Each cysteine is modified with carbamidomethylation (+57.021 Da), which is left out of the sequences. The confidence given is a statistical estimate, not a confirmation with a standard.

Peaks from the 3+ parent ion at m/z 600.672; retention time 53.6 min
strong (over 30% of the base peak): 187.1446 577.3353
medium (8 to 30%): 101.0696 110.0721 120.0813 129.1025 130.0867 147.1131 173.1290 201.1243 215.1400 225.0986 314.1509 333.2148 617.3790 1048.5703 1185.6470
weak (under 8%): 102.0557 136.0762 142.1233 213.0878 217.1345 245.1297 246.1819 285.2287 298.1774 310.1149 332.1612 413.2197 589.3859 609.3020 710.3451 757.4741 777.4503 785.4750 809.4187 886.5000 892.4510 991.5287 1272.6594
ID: TLTVISHGDVTVPFSVK, high
Calculated monoisotopic mass: 1798.9829 Da
Intensity explained: 74%
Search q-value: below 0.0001
Source protein: Alpha/beta fold hydrolase (FUT82_12860, A0A0B7GWZ7)
Position in protein: 195-211
Assigned peaks:
mz,ion
110.0721,H immonium
120.0813,F immonium
129.1025,y1-H2O
130.0867,y1-NH3
147.1131,y1
173.1290,internal-TV-CO
187.1446,a2
201.1243,internal-TV
215.1400,b2
217.1345,internal-PF-CO
225.0986,internal-SH
245.1297,internal-PF
246.1819,y2
298.1774,b3-H2O
310.1149,internal-HGD
314.1509,internal-PFS-H2O
332.1612,internal-PFS
333.2148,y3
577.3353,y5
777.4503,y7
1048.5703,y10
1272.6594,y12

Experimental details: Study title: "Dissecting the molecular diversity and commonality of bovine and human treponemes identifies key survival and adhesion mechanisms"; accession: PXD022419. Recorded for this sample: material: cell pellet. Proteolysis was carried out with trypsin. The instrument in this experiment was Q Exactive.